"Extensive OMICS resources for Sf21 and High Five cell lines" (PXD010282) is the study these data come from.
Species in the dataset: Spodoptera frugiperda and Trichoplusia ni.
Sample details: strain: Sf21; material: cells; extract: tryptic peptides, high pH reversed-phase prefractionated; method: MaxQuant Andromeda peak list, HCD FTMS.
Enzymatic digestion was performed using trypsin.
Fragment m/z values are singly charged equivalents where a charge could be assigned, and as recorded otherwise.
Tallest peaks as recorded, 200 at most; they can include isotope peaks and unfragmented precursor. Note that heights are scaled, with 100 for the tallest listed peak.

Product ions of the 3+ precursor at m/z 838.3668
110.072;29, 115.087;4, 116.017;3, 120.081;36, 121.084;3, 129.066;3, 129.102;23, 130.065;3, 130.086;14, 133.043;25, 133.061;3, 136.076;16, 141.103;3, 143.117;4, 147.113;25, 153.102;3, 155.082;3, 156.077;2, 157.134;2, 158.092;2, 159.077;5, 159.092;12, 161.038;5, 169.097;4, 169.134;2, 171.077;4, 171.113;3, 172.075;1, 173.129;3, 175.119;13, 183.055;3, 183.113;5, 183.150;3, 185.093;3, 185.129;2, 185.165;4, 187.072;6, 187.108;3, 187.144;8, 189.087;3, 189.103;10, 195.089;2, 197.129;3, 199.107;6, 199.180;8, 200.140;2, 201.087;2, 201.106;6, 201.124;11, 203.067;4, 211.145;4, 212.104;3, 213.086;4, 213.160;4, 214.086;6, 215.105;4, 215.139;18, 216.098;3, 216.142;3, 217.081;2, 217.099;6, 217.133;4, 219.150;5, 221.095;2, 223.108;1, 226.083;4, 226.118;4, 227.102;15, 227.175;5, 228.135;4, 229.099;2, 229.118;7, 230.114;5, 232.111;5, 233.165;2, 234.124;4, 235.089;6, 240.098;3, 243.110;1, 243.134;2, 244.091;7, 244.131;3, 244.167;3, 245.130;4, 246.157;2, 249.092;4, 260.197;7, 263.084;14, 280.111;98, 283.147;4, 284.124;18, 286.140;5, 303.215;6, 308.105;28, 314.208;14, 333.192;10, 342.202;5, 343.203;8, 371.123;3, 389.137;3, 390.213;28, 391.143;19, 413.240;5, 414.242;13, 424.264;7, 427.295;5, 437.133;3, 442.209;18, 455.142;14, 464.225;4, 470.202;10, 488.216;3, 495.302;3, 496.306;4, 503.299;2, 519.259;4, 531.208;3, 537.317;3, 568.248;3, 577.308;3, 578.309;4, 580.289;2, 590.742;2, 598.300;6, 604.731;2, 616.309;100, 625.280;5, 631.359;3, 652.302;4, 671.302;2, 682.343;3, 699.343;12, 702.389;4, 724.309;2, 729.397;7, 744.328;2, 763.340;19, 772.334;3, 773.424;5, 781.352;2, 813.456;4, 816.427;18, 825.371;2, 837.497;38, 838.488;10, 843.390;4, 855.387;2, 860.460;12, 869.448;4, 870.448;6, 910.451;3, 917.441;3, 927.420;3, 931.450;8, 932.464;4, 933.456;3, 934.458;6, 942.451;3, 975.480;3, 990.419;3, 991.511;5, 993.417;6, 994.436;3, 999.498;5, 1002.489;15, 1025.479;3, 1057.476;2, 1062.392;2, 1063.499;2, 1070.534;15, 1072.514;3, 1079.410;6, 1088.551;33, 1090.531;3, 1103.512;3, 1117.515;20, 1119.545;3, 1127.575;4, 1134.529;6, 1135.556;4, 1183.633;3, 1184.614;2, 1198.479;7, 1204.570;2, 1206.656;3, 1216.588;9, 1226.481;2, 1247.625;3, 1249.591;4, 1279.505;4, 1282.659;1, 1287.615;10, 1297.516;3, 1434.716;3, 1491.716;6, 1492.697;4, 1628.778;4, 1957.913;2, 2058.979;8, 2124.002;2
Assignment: C[+57.0215]FM[+15.9949]TSQNHGFAVDADSLPEGWK
Reliability: 0.99
Calculated mass: 2512.0787 Da | Error: -0.1 ppm | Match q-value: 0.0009
Assignments: y1 = 147.113, y2 = 333.192, y3 = 390.213, y4 = 519.259, y5 = 616.309, y6 = 729.397, y7 = 816.427, y8 = 931.450, y9 = 1002.489, y10 = 1117.515, y11 = 1216.588, y12 = 1287.615, y14 = 1491.716, y15 = 1628.778, y18 = 1957.913, y19 = 2058.979, y20++ = 1103.512, b2 = 308.105, b3 = 455.142, b9 = 1079.410, b10 = 1226.481, b11 = 1297.516, y1-H2O = 129.102, y1-NH3 = 130.086, y5-H2O = 598.300, y17-NH3++ = 927.420, b3-CH4SO = 391.143, b3-H2O = 437.133, b9-NH3 = 1062.392, b9-H2O++ = 531.208, b10-H2O++ = 604.731, b11-H2O = 1279.505, a1 = 133.043, a2 = 280.111, a10 = 1198.479, internal-AV-CO = 143.117, internal-DA-CO = 159.077, internal-TS-H2O = 171.077, internal-AV = 171.113, internal-SL-CO = 173.129, internal-SL-H2O = 183.113, internal-LP-CO = 183.150, internal-DA = 187.072, internal-VD-CO = 187.108, internal-TS = 189.087, internal-HG = 195.089, internal-PE-CO = 199.107, internal-SL = 201.124, internal-DS = 203.067, internal-LP = 211.145, internal-VD = 215.105, internal-SQ = 216.098, internal-M[+15.9949]T-CO = 221.095, internal-PE = 227.102, internal-QN = 243.110, internal-M[+15.9949]T = 249.092, internal-PEG = 284.124, internal-AVD = 286.140, internal-PEGW = 470.202, Imm-H = 110.072, Imm-F = 120.081, Imm-W = 159.092, Imm-F M+1 = 121.084